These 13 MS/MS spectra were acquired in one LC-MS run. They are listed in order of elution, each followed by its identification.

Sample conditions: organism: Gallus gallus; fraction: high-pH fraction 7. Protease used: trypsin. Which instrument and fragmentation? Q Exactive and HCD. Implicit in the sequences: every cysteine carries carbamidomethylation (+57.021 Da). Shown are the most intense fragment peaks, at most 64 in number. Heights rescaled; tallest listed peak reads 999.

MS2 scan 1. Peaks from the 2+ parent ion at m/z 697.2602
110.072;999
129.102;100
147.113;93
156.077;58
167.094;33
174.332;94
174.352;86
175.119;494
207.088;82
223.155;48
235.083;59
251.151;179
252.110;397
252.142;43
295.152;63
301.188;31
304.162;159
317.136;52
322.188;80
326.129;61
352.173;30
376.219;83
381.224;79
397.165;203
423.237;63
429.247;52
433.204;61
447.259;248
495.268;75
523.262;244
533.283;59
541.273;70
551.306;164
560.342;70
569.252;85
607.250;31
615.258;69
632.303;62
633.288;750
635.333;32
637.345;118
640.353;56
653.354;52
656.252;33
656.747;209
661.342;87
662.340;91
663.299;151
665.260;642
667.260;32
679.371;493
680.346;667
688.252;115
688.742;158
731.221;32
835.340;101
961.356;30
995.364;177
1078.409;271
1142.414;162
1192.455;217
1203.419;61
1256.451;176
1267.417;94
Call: HNM(ox)CGDTEEER
Confidence: almost certain, 99%
Alternative assignments: nothing close
Monoisotopic mass: 1392.5034 Da; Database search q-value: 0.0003; Order taken from the database: G5-D6, T7-E8
Interpreted peaks:
- y1, 175.12
- y2, 304.16
- y3, 433.20
- y5, 663.30
- y7, 835.34
- y8, 995.36
- y9, 1142.41
- y10, 1256.45
- b2, 252.11
- b6, 731.22
- y9-CH4SO, 1078.41
- y10-CH4SO, 1192.46
- b2-NH3, 235.08
- parent-CH4SO++, 665.26
- parent-H2O++, 688.25
- parent-NH3++, 688.74
- imm. H, 110.07

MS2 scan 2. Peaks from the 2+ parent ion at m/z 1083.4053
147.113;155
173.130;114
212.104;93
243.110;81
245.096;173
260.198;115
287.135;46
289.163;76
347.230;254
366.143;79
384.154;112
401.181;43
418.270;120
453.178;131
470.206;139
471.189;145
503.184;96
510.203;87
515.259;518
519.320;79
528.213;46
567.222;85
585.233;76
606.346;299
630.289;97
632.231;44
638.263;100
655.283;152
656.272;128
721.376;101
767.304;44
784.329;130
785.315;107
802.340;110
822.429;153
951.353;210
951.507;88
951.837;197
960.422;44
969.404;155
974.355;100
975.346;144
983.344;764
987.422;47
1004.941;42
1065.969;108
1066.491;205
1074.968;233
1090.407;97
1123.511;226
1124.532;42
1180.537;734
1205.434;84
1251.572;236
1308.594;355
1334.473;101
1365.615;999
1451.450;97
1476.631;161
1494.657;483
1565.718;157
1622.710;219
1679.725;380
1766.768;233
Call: TVPM(ox)EEEEDDDDDDPENR
Confidence: highly likely, 90%
Alternative assignments: nothing close
Monoisotopic mass: 2164.7862 Da; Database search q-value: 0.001; Order taken from the database: T1-V2, P3-E7, P15-E16, N17-R18
Interpreted peaks:
- y2, 289.16
- y4, 515.26
- y5, 630.29
- y9, 1090.41
- y10, 1205.43
- y11, 1334.47
- y16++, 983.34
- y3-NH3, 401.18
- y16-CH4SO++, 951.35
- y16-H2O++, 974.36
- a2, 173.13
Looks chimeric with: GTAGNSGGAEGGAGGDETDSTASLK (2+, m/z 1083.97): y1 147.11, y2 260.20, b4 287.14, y3 347.23, y4 418.27, y5 519.32, y6 606.35, y7 721.38, b10 802.34, y8 822.43, b13 987.42, y10 1066.49, y11 1123.51, y12 1180.54, y13 1251.57, y14 1308.59, y15 1365.62, y16 1494.66, y20 1766.77

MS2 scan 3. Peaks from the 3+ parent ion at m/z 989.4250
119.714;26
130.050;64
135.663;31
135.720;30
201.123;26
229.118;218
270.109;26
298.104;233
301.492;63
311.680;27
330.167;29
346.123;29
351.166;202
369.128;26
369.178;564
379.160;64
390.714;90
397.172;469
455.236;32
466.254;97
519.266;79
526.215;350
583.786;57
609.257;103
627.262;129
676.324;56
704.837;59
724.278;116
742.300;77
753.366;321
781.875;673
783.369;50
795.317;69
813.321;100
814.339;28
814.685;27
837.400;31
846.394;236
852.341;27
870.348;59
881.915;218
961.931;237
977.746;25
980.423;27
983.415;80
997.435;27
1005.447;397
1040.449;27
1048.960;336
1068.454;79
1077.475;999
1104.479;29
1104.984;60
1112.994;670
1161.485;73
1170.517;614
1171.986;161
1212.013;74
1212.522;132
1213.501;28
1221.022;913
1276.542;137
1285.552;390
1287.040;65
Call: (pyro)-QGEVETDAGSSCAEGPGGQEQESARPHGR
Confidence: almost certain, 99%
Alternative assignments: nothing close
Monoisotopic mass: 2965.2493 Da; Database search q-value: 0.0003; Order taken from the database: Q1-E3, G18-Q19, S23-A24, P26-R29
Interpreted peaks:
- y4, 466.25
- y5++, 311.68
- y7++, 390.71
- y8++, 455.24
- y9++, 519.27
- y10++, 583.79
- y12++, 676.32
- y13++, 704.84
- y14++, 753.37
- y15++, 781.88
- y16++, 846.39
- y17++, 881.92
- y18++, 961.93
- y19++, 1005.45
- y20++, 1048.96
- y21++, 1077.48
- y22++, 1112.99
- y23++, 1170.52
- y24++, 1221.02
- y25++, 1285.55
- b3, 298.10
- b4, 397.17
- b5, 526.22
- b6, 627.26
- b8, 813.32
- b9, 870.35
- y16-H2O++, 837.40
- y20-NH3++, 1040.45
- y22-NH3++, 1104.48
- y24-H2O++, 1212.01
- y24-NH3++, 1212.52
- y25-H2O++, 1276.54
- b4-H2O, 379.16
- b6-H2O, 609.26
- b7-H2O, 724.28
- b8-H2O, 795.32
- b9-H2O, 852.34
- a3, 270.11
- a4, 369.18
- parent-H2O+++, 983.42
- int EV-CO, 201.12
- int EV, 229.12
- int VET, 330.17
- int ETD, 346.12
- y22-NH3++ iso1, 1104.98

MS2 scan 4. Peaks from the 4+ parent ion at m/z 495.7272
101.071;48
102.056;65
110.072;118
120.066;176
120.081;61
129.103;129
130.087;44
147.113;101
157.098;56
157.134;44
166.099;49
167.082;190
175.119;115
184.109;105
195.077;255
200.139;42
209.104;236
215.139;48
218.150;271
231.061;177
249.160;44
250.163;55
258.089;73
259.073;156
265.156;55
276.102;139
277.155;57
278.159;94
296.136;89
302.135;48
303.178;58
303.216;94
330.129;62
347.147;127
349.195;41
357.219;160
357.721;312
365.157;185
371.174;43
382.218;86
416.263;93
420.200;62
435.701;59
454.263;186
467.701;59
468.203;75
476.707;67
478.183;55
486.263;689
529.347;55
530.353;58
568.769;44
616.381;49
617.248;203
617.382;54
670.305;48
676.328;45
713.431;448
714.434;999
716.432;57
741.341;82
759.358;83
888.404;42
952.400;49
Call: KEDEDINAIEM(ox)EEDKR
Confidence: highly likely, 90%
Alternative assignments: nothing close
Monoisotopic mass: 1978.8790 Da; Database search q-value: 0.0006; Order taken from the database: K1-D5, I6-N7, A8-I9, E10-M11, E12-D14
Interpreted peaks:
- y1, 175.12
- y2, 303.22
- y5, 676.33
- y7, 952.40
- y7++, 476.71
- y9++, 568.77
- b5, 617.25
- y7-CH4SO, 888.40
- y7-H2O++, 467.70
- imm. E, 102.06

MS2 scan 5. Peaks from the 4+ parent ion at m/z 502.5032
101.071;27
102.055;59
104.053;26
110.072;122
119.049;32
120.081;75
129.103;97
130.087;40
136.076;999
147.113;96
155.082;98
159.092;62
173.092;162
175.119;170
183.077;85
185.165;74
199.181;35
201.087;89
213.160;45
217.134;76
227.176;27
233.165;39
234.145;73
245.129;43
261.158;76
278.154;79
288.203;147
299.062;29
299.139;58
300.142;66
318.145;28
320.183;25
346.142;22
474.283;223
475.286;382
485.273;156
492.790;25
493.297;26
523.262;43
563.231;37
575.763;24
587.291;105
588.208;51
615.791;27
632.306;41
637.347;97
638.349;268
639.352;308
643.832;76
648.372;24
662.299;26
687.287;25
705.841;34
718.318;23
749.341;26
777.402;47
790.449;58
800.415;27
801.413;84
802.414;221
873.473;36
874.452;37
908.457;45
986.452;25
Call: NGGAHGAGVLGAHMEGPFISK
Confidence: highly likely, 90%
Alternative assignments: nothing close
Monoisotopic mass: 2005.9792 Da; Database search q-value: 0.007; Order taken from the database: N1-V9, G11-A12, G16-I19
Interpreted peaks:
- y1, 147.11
- y2, 234.15
- y6, 648.37
- y8, 908.46
- y9++, 523.26
- y11++, 587.29
- y12++, 643.83
- b14++, 615.79
- y1-H2O, 129.10
- y1-NH3, 130.09
- imm. E, 102.06
- imm. M, 104.05
- imm. H, 110.07
- imm. F, 120.08

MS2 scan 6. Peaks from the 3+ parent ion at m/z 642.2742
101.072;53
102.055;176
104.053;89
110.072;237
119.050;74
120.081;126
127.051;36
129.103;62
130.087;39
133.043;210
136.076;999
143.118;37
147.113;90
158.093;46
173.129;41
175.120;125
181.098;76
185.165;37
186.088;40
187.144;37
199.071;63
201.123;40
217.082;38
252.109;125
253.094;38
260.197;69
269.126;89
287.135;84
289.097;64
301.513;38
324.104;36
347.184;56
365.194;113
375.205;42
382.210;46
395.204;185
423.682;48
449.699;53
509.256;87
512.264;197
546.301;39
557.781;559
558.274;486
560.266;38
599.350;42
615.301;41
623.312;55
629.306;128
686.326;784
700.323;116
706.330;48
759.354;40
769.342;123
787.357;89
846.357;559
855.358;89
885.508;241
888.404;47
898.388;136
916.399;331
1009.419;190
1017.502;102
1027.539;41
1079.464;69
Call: HNLFMGSEYCGAYGYR
Confidence: almost certain, 99%
Alternative assignments: nothing close
Monoisotopic mass: 1923.8032 Da; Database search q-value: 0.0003; Order taken from the database: H1-N2, M5-G6, A12-Y13, G14-Y15
Interpreted peaks:
- y1, 175.12
- y3, 395.20
- y5, 629.31
- y6, 686.33
- y7, 846.36
- y7++, 423.68
- y8, 1009.42
- b2, 252.11
- b3, 365.19
- b4, 512.26
- b6, 700.32
- b7, 787.36
- b8, 916.40
- b9, 1079.46
- y1-NH3, 158.09
- b3-H2O, 347.18
- b7-H2O, 769.34
- b8-H2O, 898.39
- b8-H2O++, 449.70
- a8, 888.40
- int SE-H2O, 199.07
- int SE, 217.08
- int CGA, 289.10
- int YC, 324.10
- int NLF, 375.21
- imm. E, 102.06
- imm. M, 104.05
- imm. H, 110.07
- imm. F, 120.08
- imm. C(cam), 133.04
- imm. Y, 136.08

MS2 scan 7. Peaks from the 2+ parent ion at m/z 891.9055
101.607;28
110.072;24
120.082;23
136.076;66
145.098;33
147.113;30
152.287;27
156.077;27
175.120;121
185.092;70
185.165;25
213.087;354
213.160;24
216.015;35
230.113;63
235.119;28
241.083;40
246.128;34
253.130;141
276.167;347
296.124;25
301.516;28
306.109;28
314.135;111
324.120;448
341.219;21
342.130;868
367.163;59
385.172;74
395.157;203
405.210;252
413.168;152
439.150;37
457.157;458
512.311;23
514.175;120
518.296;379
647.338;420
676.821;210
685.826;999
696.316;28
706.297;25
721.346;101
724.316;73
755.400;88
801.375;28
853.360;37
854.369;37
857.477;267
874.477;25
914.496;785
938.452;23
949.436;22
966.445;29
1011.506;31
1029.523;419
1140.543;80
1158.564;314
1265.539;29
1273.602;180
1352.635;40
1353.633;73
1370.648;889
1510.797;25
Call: (pyro)-QETAPDEDGPIELETR
Confidence: almost certain, 99%
Alternative assignments: nothing close
Monoisotopic mass: 1781.7956 Da; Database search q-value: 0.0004; Order taken from the database: Q1-E2, P10-I11
Interpreted peaks:
- y1, 175.12
- y2, 276.17
- y3, 405.21
- y4, 518.30
- y5, 647.34
- y7, 857.48
- y8, 914.50
- y9, 1029.52
- y10, 1158.56
- y11, 1273.60
- y12, 1370.65
- y12++, 685.83
- y13++, 721.35
- b2, 241.08
- b3, 342.13
- b4, 413.17
- y9-H2O, 1011.51
- y12-H2O, 1352.64
- y12-NH3, 1353.63
- y12-H2O++, 676.82
- b3-H2O, 324.12
- b4-H2O, 395.16
- a2, 213.09
- a3, 314.14
- a4, 385.17
- int PDED, 457.16

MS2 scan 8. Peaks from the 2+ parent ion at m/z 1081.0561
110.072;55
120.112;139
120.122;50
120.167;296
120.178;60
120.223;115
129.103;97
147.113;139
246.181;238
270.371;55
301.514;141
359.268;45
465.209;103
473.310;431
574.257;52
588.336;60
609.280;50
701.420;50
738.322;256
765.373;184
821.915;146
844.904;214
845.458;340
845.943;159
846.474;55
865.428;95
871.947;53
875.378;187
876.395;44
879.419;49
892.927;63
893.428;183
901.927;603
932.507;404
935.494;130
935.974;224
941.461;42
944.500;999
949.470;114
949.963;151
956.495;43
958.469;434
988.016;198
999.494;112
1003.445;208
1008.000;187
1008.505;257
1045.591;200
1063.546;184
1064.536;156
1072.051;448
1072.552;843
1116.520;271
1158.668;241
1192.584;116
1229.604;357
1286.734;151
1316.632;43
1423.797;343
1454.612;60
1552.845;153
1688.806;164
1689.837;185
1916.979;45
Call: WSPTHEHQLISGSLDNIVK
Confidence: almost certain, 99%
Alternative assignments: nothing close
Monoisotopic mass: 2160.0964 Da; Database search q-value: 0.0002; Order taken from the database: P3-H5, G12-S13
Interpreted peaks:
- y1, 147.11
- y2, 246.18
- y3, 359.27
- y4, 473.31
- y5, 588.34
- y6, 701.42
- y9, 932.51
- y10, 1045.59
- y11, 1158.67
- y12, 1286.73
- y13, 1423.80
- y14, 1552.85
- y17++, 944.50
- y18++, 988.02
- b5, 609.28
- b6, 738.32
- b7, 875.38
- b8, 1003.45
- b9, 1116.52
- b10, 1229.60
- b11, 1316.63
- b15, 1688.81
- b15++, 844.90
- b16++, 901.93
- b17++, 958.47
- b18++, 1008.00
- y1-H2O, 129.10
- y17-H2O++, 935.49
- b16-H2O++, 892.93
- b17-H2O++, 949.47
- b17-NH3++, 949.96
- b18-NH3++, 999.49
- parent-H2O++, 1072.05
- parent-NH3++, 1072.55
- int PTHE, 465.21
- imm. H, 110.07
- b18++ iso1, 1008.51

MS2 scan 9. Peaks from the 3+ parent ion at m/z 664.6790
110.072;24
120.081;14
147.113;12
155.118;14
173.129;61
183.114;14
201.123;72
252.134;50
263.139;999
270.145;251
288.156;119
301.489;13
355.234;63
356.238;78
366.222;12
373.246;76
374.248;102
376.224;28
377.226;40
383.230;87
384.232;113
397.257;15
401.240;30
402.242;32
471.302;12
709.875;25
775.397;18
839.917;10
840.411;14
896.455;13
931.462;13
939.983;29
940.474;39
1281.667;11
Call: ISIEMHGTLEDQLQHLK
Confidence: highly likely, 90%
Alternative assignments: nothing close
Monoisotopic mass: 1991.0146 Da; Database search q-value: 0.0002; Order taken from the database: G7-Q14, H15-L16
Interpreted peaks:
- y1, 147.11
- y3, 397.26
- y11, 1281.67
- y12++, 709.88
- y13++, 775.40
- y14++, 839.92
- y15++, 896.46
- y16++, 939.98
- b2, 201.12
- y16-NH3++, 931.46
- b2-H2O, 183.11
- a2, 173.13
- imm. H, 110.07

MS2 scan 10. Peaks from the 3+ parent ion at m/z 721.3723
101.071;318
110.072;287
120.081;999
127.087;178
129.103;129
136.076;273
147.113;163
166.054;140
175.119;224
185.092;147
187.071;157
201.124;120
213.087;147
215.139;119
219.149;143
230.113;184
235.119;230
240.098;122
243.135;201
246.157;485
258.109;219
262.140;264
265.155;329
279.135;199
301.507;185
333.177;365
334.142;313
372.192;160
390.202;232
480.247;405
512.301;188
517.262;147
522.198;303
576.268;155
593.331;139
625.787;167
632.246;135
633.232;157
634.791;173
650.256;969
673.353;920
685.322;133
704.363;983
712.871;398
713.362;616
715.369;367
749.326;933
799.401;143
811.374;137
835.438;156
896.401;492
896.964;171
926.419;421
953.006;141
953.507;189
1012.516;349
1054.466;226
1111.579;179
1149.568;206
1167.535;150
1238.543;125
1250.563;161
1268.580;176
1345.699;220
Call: QELGEFIPHVGQLSDHSIR
Confidence: highly likely, 90%
Alternative assignments: nothing close
Monoisotopic mass: 2161.0916 Da; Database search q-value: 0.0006; Order taken from the database: Q1-E2, L3-I7, P8-H9, G11-D15, H16-I18
Interpreted peaks:
- y1, 175.12
- y4, 512.30
- y9, 1012.52
- y10, 1111.58
- y12, 1345.70
- y12++, 673.35
- y17++, 953.01
- b2, 258.11
- b2-H2O, 240.10
- b7-H2O, 799.40
- b9-H2O++, 517.26
- a1, 101.07
- a2, 230.11
- parent-H2O+++, 715.37
- int GEF, 334.14
- int EFI-H2O, 372.19
- int EFI, 390.20
- imm. H, 110.07
- imm. F, 120.08
- y17++ iso1, 953.51

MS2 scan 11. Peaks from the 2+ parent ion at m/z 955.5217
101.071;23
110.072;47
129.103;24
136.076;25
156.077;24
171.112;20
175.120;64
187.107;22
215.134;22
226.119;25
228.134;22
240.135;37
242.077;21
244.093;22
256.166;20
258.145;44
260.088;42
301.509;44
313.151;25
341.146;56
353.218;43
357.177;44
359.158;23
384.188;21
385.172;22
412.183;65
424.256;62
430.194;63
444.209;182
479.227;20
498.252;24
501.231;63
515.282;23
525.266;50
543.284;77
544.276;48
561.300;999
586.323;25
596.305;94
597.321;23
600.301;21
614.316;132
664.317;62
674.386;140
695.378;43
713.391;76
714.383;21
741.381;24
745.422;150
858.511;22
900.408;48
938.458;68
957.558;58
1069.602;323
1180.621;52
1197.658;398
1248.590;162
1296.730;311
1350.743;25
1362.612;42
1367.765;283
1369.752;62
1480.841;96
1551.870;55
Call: GDSVALAVQNPIAIPTTSR
Confidence: almost certain, 99%
Alternative assignments: nothing close
Monoisotopic mass: 1909.0269 Da; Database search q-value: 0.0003; Order taken from the database: G1-S3, N10-P11, P15-S18
Interpreted peaks:
- y1, 175.12
- y5, 561.30
- y6, 674.39
- y7, 745.42
- y8, 858.51
- y10, 1069.60
- y11, 1197.66
- y12, 1296.73
- y13, 1367.77
- y14, 1480.84
- b3, 260.09
- b4, 359.16
- b5, 430.19
- b6, 543.28
- b7, 614.32
- b8, 713.39
- y5-NH3, 544.28
- y13-NH3, 1350.74
- b3-H2O, 242.08
- b4-H2O, 341.15
- b5-H2O, 412.18
- b6-H2O, 525.27
- b7-H2O, 596.31
- b8-H2O, 695.38
- b10-NH3, 938.46
- a6, 515.28
- a7, 586.32
- int VA, 171.11
- int SV, 187.11
- int VQ, 228.13
- int SVA-H2O, 240.14
- int ALA, 256.17
- int SVA, 258.15
- imm. Q, 101.07

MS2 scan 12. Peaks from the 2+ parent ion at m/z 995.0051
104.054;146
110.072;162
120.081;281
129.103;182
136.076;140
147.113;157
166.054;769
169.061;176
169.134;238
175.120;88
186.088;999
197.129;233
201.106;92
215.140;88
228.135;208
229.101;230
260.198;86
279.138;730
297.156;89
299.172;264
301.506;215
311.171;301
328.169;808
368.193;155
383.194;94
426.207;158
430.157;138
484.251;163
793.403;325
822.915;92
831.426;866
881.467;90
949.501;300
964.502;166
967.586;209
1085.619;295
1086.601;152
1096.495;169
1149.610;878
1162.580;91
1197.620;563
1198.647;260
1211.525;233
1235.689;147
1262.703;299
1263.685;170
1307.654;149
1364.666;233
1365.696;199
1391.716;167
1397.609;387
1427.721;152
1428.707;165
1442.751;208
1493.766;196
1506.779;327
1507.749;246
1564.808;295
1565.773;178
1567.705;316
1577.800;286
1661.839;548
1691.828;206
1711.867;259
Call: MPVPSLGNTQTLTEMELK
Confidence: highly likely, 90%
Alternative assignments: nothing close
Monoisotopic mass: 1987.9958 Da; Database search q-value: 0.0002; Order taken from the database: M1-P2, P4-L6, N8-Q10, T11-E16
Interpreted peaks:
- y1, 147.11
- y2, 260.20
- y8, 964.50
- y11, 1307.65
- y12, 1364.67
- y15, 1661.84
- y15++, 831.43
- b2, 229.10
- b3, 328.17
- y1-H2O, 129.10
- y15-NH3++, 822.92
- a2, 201.11
- imm. M, 104.05

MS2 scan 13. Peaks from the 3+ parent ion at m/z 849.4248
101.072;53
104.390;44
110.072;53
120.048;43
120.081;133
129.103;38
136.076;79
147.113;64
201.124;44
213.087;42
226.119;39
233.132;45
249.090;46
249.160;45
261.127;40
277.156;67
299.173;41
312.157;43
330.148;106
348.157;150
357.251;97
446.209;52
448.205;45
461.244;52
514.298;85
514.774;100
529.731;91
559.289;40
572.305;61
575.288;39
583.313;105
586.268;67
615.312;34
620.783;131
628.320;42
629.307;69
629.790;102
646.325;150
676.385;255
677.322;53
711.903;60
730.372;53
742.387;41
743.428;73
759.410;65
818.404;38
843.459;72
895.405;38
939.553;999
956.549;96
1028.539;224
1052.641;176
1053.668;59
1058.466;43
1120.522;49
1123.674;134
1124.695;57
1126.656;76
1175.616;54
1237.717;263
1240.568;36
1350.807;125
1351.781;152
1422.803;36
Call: HREDIEDYISLFPLDDTRPSK
Confidence: highly likely, 90%
Alternative assignments: nothing close
Monoisotopic mass: 2545.2449 Da; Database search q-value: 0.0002; Order taken from the database: H1-D7, P13-L14, D15-S20
Interpreted peaks:
- y1, 147.11
- y7, 818.40
- y9, 1028.54
- y9++, 514.77
- y10, 1175.62
- b7, 895.41
- b7++, 448.21
- b8, 1058.47
- b8++, 529.73
- b9++, 586.27
- b10++, 629.79
- y1-H2O, 129.10
- b10-H2O, 1240.57
- b10-H2O++, 620.78
- b11-H2O++, 677.32
- imm. H, 110.07
- imm. F, 120.08
- imm. Y, 136.08